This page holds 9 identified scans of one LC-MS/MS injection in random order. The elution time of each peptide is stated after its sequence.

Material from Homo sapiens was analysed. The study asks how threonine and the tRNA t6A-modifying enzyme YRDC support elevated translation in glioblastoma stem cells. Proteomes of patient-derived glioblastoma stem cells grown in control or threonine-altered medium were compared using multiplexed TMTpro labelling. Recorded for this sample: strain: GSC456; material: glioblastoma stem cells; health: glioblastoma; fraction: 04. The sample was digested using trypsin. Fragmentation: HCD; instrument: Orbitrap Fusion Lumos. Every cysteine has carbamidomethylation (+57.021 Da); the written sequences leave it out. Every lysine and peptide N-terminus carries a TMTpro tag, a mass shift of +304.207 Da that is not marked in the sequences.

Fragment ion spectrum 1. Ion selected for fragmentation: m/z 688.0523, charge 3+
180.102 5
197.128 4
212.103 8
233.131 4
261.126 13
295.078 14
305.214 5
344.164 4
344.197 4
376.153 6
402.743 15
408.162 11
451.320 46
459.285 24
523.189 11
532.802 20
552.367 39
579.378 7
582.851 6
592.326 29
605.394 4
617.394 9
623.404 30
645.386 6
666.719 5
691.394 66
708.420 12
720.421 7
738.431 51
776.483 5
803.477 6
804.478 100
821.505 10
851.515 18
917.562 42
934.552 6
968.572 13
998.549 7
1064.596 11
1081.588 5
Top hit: TADVIIM[Oxidation]M[Oxidation]LDATK, 99%
Peaks accounted for: y1 at 451.320; y2 at 552.367; y3 at 623.404; y4 at 738.431; y5 at 851.515; y6 at 998.549; b3 at 592.326; b4 at 691.394; b5 at 804.478; b6 at 917.562; b7 at 1064.596; y3-H2O at 605.394; y4-H2O at 720.421; y6-CH4SO at 934.552; y7-CH4SO at 1081.588; b2-H2O at 459.285; a5 at 776.483; precursor-CH4SO³⁺ at 666.719; internal IM[Oxidation]-CO at 233.131; internal IM[Oxidation] at 261.126; internal M[Oxidation]M[Oxidation] at 295.078; internal M[Oxidation]LD at 376.153; internal IM[Oxidation]M[Oxidation] at 408.162; internal M[Oxidation]M[Oxidation]LD at 523.189; intact tag at 305.214
Elution time: 109.8 minutes

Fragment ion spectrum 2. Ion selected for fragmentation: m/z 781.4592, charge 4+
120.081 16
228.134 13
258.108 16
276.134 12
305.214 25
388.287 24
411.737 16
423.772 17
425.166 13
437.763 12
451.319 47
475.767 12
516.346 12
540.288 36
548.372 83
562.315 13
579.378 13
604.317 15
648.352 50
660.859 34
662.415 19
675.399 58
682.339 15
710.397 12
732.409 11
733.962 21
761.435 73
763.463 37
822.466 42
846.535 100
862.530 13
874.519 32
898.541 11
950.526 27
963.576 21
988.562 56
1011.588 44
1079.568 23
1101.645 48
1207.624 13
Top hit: EVDILNLPESELSTKPGLQK, 99%
Peaks accounted for: y1 at 451.319; y2 at 579.378; y5 at 846.535; y5²⁺ at 423.772; y8²⁺ at 733.962; y11²⁺ at 898.541; y13²⁺ at 1011.588; b3 at 648.352; b4 at 761.435; b5 at 874.519; b6 at 988.562; b7 at 1101.645; internal LN at 228.134; intact tag at 305.214
Elution time: 111.6 minutes

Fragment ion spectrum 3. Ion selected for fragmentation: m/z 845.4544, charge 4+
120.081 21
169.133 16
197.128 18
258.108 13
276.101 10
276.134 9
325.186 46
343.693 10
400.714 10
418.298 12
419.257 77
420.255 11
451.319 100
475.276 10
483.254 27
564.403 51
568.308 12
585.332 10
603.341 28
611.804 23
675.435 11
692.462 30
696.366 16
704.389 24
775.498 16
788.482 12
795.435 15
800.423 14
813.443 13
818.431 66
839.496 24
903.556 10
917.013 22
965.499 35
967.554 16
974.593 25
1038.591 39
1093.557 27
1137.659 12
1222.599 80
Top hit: NPSTNFQEPVQPLTQQQVAQM[Oxidation]QLK, 99%
Peaks accounted for: y1 at 451.319; y2 at 564.403; y3 at 692.462; y4 at 839.496; y4²⁺ at 420.255; y5 at 967.554; y6 at 1038.591; y7 at 1137.659; y13²⁺ at 917.013; b1 at 419.257; b3 at 603.341; b4 at 704.389; b5 at 818.431; b6 at 965.499; b7 at 1093.557; b8 at 1222.599; y3-NH3 at 675.435; y4-CH4SO at 775.498; y5-CH4SO at 903.556; y6-CH4SO at 974.593; b3-H2O at 585.332; b5-H2O at 800.423; internal PV-CO at 169.133; internal PV at 197.128; internal QE at 258.108; internal QM[Oxidation] at 276.101; internal FQ at 276.134; internal PVQ at 325.186; internal PLTQQ at 568.308; internal PLTQQQ at 696.366; imm. F at 120.081
Elution time: 91.0 minutes

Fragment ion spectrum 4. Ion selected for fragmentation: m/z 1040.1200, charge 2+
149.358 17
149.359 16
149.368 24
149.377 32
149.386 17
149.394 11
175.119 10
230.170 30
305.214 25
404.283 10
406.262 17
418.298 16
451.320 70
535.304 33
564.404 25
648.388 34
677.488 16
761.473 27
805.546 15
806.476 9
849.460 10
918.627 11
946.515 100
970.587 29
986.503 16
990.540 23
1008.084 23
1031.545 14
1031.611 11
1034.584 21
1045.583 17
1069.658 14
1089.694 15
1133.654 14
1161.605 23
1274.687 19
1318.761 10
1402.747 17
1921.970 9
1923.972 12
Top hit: TEIINDGNIQILK, 99%
Peaks accounted for: y1 at 451.320; y2 at 564.404; y3 at 677.488; y4 at 805.546; y5 at 918.627; y7 at 1089.694; y9 at 1318.761; b1 at 406.262; b2 at 535.304; b3 at 648.388; b4 at 761.473; b6 at 990.540; b8 at 1161.605; b9 at 1274.687; b10 at 1402.747; precursor-NH3²⁺ at 1031.611; intact tag at 305.214
Elution time: 100.7 minutes

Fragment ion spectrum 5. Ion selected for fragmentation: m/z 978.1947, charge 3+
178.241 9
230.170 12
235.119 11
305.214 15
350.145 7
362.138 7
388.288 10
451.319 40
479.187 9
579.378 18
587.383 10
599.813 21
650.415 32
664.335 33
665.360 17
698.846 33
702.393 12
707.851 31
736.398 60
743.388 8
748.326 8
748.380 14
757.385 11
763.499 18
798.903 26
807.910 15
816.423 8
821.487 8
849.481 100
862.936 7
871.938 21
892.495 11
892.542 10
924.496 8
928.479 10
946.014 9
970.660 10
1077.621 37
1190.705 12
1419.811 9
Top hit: CSLALPHDESVTQLGQELAQK, 99%
Peaks accounted for: y1 at 451.319; y2 at 579.378; y3 at 650.415; y4 at 763.499; y5 at 892.542; y7 at 1077.621; y8 at 1190.705; y10 at 1419.811; b3 at 665.360; b4 at 736.398; b5 at 849.481; b8²⁺ at 599.813; b9²⁺ at 664.335; b10²⁺ at 707.851; b11²⁺ at 757.385; b12²⁺ at 807.910; b13²⁺ at 871.938; b14²⁺ at 928.479; b10-H2O²⁺ at 698.846; b11-H2O²⁺ at 748.380; b12-H2O²⁺ at 798.903; b13-H2O²⁺ at 862.936; a5 at 821.487; internal PH at 235.119; internal PHD at 350.145; internal PHDE at 479.187; intact tag at 305.214
Elution time: 102.7 minutes

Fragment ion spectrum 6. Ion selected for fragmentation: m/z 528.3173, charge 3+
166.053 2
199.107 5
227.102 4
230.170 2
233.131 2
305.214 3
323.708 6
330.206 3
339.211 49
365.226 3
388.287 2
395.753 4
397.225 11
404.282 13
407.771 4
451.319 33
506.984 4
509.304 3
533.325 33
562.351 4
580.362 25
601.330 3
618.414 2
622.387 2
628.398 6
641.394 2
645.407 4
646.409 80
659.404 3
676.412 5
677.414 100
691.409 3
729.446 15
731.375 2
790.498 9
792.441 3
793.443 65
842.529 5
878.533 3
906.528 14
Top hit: VELM[Oxidation]LPEK, 99%
Peaks accounted for: y1 at 451.319; y2 at 580.362; y3 at 677.414; y3²⁺ at 339.211; y4 at 790.498; y4²⁺ at 395.753; b1 at 404.282; b2 at 533.325; b3 at 646.409; b4 at 793.443; b5 at 906.528; y2-H2O at 562.351; y3-H2O at 659.404; y3-H2O²⁺ at 330.206; b3-H2O at 628.398; b4-CH4SO at 729.446; b5-CH4SO at 842.529; a3 at 618.414; a5 at 878.533; precursor-CH4SO³⁺ at 506.984; internal PE-CO at 199.107; internal PE at 227.102; intact tag at 305.214
Elution time: 89.7 minutes

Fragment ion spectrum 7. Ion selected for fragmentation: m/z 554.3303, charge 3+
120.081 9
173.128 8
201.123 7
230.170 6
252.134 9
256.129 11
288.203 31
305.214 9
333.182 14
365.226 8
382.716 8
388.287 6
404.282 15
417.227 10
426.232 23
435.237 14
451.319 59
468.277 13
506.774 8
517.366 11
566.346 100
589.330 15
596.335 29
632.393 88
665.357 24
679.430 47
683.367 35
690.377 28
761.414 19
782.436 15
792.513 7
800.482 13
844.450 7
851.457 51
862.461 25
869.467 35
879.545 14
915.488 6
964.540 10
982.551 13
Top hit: YQSVSLLDK, 99%
Peaks accounted for: y1 at 451.319; y2 at 566.346; y3 at 679.430; y4 at 792.513; y5 at 879.545; b1 at 468.277; b2 at 596.335; b3 at 683.367; b4 at 782.436; b5 at 869.467; b6 at 982.551; b3-H2O at 665.357; b5-H2O at 851.457; b6-H2O at 964.540; internal SL-CO at 173.128; internal SL at 201.123; intact tag at 305.214
Elution time: 86.4 minutes

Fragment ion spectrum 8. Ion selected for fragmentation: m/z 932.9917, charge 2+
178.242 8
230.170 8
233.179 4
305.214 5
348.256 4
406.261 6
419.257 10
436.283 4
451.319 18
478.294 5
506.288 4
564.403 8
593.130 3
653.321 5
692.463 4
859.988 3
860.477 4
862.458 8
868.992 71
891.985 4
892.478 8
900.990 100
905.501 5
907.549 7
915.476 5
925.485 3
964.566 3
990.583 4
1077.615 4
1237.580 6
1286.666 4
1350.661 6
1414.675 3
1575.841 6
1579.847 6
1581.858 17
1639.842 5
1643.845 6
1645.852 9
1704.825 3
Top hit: NSM[Oxidation]ASM[Oxidation]SQQLK, 99%
Peaks accounted for: y1 at 451.319; y2 at 564.403; y3 at 692.463; y5 at 907.549; b1 at 419.257; b2 at 506.288; b3 at 653.321; b10 at 1414.675; y6-CH4SO at 990.583; y7-CH4SO at 1077.615; b9-CH4SO at 1237.580; b10-CH4SO at 1350.661; a2 at 478.294; precursor-CH4SO²⁺ at 900.990; intact tag at 305.214
Elution time: 41.6 minutes

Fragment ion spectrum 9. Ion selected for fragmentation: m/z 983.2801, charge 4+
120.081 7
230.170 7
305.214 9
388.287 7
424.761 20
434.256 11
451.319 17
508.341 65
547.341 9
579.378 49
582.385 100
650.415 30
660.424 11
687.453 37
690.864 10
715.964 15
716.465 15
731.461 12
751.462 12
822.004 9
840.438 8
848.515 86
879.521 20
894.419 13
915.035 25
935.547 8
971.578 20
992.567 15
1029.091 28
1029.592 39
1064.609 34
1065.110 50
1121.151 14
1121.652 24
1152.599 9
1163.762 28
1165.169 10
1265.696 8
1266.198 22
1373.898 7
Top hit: ELLAKPIGPDDAIDALSSDFTCGSPTAAGK, 99%
Peaks accounted for: y1 at 451.319; y2 at 508.341; y3 at 579.378; y4 at 650.415; y5 at 751.462; y6 at 848.515; y6²⁺ at 424.761; y7 at 935.547; y8 at 992.567; y9 at 1152.599; b1 at 434.256; b2 at 547.341; b3 at 660.424; b4 at 731.461; b5 at 1163.762; b5²⁺ at 582.385; b7 at 1373.898; b7²⁺ at 687.453; b8²⁺ at 715.964; b10²⁺ at 822.004; b11²⁺ at 879.521; b12²⁺ at 915.035; b13²⁺ at 971.578; b14²⁺ at 1029.091; b15²⁺ at 1064.609; b16²⁺ at 1121.151; b19²⁺ at 1265.696; imm. F at 120.081; intact tag at 305.214; b8²⁺ M+1 at 716.465; b14²⁺ M+1 at 1029.592; b15²⁺ M+1 at 1065.110; b16²⁺ M+1 at 1121.652; b19²⁺ M+1 at 1266.198
Elution time: 127.4 minutes